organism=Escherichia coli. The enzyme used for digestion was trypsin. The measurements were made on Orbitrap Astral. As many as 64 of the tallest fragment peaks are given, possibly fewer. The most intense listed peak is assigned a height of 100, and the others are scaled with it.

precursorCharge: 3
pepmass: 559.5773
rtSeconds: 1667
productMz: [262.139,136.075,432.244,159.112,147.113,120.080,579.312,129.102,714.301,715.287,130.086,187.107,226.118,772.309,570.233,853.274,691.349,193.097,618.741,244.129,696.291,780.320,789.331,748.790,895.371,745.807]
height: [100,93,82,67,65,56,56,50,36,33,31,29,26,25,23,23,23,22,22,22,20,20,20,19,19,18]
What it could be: {"VSGYNNFYEFGLDK with an aluminium ion in place of three protons (+23.958 Da); the site is not settled": 0.90}
Organism: Escherichia coli
Precursor neutral mass: 1675.710 Da
Explained peaks:
immonium F 120.08
y_1-H2O+ 129.10
y_1-NH3+ 130.09
immonium Y 136.08
y_1+ 147.11
a_2+ 159.11
b_2+ 187.11
b_3-H2O+ 226.12
b_3+ 244.13
y_2+ 262.14
y_4+ 432.24
y_9-NH3++ 570.23
y_5+ 579.31
y_6-H2O+ 714.30
y_6-NH3+ 715.29
y_12++ 745.81
y_13-H2O++ 780.32
y_13++ 789.33
y_7+ 895.37